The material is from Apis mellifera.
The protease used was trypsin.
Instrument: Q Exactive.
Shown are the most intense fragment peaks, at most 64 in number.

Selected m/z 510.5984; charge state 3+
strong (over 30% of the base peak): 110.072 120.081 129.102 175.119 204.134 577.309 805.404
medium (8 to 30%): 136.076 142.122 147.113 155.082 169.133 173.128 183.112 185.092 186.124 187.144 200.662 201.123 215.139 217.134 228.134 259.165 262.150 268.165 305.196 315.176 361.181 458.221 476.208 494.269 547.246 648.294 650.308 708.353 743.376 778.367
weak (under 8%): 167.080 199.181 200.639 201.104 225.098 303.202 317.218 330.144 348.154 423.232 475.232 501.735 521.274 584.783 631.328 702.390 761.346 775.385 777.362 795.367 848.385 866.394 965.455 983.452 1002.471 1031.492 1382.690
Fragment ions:
147.113 → y(1) +K
204.134 → y(2) +G
303.202 → y(3) +V
521.274 → y(5) +SM
650.308 → y(6) +E
778.367 → y(7) +Q
458.221 → y(8)++ +H
1002.471 → y(9) +S
501.735 → y(9)++
1382.690 → y(13)
129.102 → y(1)-H2O
186.124 → y(2)-H2O
761.346 → y(7)-NH3
217.134 → a(2)
268.165 → PGL internal
110.072 → imm H
120.081 → imm F
Top candidate: FPGLLSHQESMVGK (0.99)
Mods: none
Calculated mass: 1528.7708 Da
Backbone bonds with an ion: 9 of 13
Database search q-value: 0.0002
From protein: Large ribosomal subunit protein uL1 (LOC413868, A0A7M7GQC3)
Protein positions: 134-147
Neutral mass: 1528.773 Da
Stretches of unproven order: P2-L5, S10-M11